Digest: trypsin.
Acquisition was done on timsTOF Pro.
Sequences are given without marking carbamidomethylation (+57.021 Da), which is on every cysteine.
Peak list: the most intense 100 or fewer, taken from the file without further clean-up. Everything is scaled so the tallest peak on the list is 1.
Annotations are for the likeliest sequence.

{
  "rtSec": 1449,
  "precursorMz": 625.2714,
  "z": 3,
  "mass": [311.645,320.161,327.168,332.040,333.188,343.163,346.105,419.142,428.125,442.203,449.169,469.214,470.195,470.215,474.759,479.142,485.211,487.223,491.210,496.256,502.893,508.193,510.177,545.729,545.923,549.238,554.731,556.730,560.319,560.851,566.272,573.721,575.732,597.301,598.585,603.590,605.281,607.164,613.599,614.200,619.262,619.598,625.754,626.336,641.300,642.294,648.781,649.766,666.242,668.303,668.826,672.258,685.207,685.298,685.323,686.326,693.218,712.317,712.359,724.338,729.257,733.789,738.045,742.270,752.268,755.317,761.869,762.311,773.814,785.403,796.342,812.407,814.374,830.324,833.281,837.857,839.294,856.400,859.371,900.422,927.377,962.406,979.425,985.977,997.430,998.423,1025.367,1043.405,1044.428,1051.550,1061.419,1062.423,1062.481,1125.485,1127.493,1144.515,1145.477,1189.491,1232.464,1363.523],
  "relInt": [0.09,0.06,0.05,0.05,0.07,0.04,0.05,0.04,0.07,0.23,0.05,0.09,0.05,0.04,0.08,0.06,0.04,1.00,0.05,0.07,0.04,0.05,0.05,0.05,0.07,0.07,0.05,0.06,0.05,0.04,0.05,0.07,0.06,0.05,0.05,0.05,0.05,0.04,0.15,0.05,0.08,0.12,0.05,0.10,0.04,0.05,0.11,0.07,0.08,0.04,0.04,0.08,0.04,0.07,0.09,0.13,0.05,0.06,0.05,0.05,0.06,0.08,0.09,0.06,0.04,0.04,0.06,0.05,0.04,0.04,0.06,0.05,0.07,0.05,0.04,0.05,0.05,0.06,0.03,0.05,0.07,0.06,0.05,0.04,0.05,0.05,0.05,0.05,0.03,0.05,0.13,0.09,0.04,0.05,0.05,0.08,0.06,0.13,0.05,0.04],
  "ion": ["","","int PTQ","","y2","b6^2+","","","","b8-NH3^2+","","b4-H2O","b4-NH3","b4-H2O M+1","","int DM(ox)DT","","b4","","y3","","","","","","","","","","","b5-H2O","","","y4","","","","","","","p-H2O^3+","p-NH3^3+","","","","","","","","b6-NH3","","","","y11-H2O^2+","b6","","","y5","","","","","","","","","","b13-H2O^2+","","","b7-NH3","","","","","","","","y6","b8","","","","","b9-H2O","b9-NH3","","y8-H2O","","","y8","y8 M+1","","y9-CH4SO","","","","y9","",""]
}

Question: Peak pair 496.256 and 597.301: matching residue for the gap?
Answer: Taking the difference yields 101.045, in agreement with threonine (T), residue mass 101.048.

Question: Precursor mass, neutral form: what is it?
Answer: 1872.792 Da = 3 × (m/z − 1.00728).

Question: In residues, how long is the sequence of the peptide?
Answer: 15 residues long.

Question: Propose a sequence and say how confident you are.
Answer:
1. RESNPTQSDM(ox)DTYWK (0.99)

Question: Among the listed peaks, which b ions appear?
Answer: b4, b6 and b8.

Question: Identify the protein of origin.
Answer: Saxitoxin and tetrodotoxin-binding protein 1-like (LOC113114022, A0A6P6QVR0, Carassius auratus), residues 147 to 161; number of other genes with the same peptide: 8.

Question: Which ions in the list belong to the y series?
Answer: y2, y3, y4, y5, y6, y8 and y9.